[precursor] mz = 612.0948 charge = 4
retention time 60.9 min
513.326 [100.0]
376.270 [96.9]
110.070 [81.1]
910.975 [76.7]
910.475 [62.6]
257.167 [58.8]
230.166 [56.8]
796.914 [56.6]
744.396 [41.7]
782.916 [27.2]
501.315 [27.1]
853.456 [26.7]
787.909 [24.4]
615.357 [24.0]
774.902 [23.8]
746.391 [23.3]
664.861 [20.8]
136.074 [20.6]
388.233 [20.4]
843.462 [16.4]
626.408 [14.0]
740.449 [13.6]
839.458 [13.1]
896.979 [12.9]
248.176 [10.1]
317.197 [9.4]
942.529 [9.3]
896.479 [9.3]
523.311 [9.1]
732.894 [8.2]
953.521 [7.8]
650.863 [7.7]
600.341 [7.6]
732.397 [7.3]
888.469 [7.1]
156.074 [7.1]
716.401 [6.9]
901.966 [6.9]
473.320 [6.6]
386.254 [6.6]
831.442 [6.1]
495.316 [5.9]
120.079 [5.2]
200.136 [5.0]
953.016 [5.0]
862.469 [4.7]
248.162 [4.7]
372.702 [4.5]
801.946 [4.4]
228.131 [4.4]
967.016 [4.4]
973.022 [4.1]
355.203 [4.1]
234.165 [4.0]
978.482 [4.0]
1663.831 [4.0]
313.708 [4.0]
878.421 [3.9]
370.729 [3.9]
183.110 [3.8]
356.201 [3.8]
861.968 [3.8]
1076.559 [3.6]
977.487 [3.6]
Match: [TMT6plex]-SAINEVVTREYTINIHK[TMT6plex]
How sure: confident
Calculated mass: 2444.3793 Da
Precursor mass error: -11.9 ppm
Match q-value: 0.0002
From protein: Large ribosomal subunit protein eL31 (Rpl31, P62900)
Protein positions: 15-31
Taxon: Mus musculus
Observed mass: 2444.350 Da
Peak labels: y1+ 376.270 | y2+ 513.326 | y2++ 257.167 | y3+ 626.408 | y3++ 313.708 | y4+ 740.449 | y4++ 370.729 | y11++ 801.946 | y14++ 973.022 | b1+ 317.197 | b2+ 388.233 | b3+ 501.315 | b4+ 615.357 | b5+ 744.396 | b6+ 843.462 | b7+ 942.529 | b9++ 600.341 | b10++ 664.861 | b11++ 746.391 | b12++ 796.914 | b13++ 853.456 | b14++ 910.475 | b15++ 967.016 | y2-H2O+ 495.316 | b12-H2O++ 787.909 | b14-NH3++ 901.966 | a3+ 473.320 | a5+ 716.401 | int. IN-CO 200.136 | int. IN 228.131 | imm. H 110.070 | imm. Y 136.074 | intact tag 230.166 | b14++ M+1 910.975

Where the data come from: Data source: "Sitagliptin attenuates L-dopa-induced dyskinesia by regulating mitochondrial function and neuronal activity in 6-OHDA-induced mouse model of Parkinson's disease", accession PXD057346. Species sampled: Mus musculus. Experimental condition: run type: fraction series; material: striatum; mixed conditions: vehicle + L-dopa and sitagliptin + L-dopa; fraction: fraction 11. The protease here was trypsin. The peptide ions were fragmented by HCD; the mass spectrometer was Orbitrap Exploris 240.